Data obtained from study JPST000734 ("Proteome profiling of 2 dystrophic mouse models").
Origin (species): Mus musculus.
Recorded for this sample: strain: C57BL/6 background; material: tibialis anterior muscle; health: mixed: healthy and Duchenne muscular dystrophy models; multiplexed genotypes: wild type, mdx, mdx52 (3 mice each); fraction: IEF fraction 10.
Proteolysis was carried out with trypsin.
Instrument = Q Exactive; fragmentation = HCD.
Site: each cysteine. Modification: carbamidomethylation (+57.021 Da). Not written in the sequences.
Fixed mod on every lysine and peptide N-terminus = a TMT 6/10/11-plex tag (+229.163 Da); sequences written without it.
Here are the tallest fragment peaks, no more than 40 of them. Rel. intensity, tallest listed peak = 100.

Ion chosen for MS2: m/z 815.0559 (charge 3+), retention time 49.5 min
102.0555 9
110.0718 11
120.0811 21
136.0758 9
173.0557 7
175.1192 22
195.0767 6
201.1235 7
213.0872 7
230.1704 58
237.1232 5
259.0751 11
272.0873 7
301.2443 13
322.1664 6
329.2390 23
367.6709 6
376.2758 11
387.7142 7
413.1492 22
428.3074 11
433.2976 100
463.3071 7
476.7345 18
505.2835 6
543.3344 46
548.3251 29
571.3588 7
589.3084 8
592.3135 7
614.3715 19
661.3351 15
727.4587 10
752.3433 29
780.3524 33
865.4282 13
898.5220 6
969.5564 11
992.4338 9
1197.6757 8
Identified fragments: y1 175.1192; y6 780.3524; y8 992.4338; b3 505.2835; b4 592.3135; b5 752.3433; b6 865.4282; E immonium 102.0555; Y immonium 136.0758; whole tag 230.1704
Best candidate: STSSCISSDALLPDPYESER
Assignment confidence: fairly high, 90%
Not ruled out: -
PTMs: only the fixed ones
Chemical formula: C99[13C]4H164N25[15N]O40S
Mass error: +1.4 ppm
Explained intensity: 30%
Backbone bonds with an ion: 7 of 19
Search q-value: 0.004
Source protein: Histone-lysine N-methyltransferase SETD7 (Setd7, Q8VHL1)
Location: 196-215
Organism: Mus musculus
Precursor neutral mass: 2442.146 Da
Residues whose order the peaks leave open: S1-S3, S7-L12, P13-D14, P15-E19